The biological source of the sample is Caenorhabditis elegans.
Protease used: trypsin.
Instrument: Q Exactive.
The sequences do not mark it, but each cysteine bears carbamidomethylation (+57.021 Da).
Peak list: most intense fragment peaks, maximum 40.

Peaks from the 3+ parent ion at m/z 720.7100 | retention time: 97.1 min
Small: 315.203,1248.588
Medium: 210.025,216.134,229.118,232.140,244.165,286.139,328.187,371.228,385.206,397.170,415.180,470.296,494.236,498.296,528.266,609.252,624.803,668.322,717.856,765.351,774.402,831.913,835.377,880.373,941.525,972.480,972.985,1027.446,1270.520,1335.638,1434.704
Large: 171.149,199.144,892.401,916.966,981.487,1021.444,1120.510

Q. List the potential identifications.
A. VVEGLDIVSKVEGN(+0.98)GSSSGTPK (probable)

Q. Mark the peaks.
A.
ion	m/z
a2	171.149
b2	199.144
int. SK	216.134
int. VE	229.118
y2	244.165
int. VEG	286.139
int. VSK	315.203
b3	328.187
b4	385.206
int. EGLD	415.180
a5	470.296
b5	498.296
y13(2+)	624.803
y14(2+)	668.322
y15(2+)	717.856
y16(2+)	774.402
y17(2+)	831.913
y9	835.377
y10	892.401
y19(2+)	916.966
y20-H2O(2+)	972.480
y20-H2O(2+) 13C	972.985
y20(2+)	981.487
y11	1021.444
y12	1120.510
y14	1335.638
y15	1434.704

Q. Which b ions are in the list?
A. b2, b3, b4 and b5.

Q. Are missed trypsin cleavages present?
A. Total missed: 1 (after K10).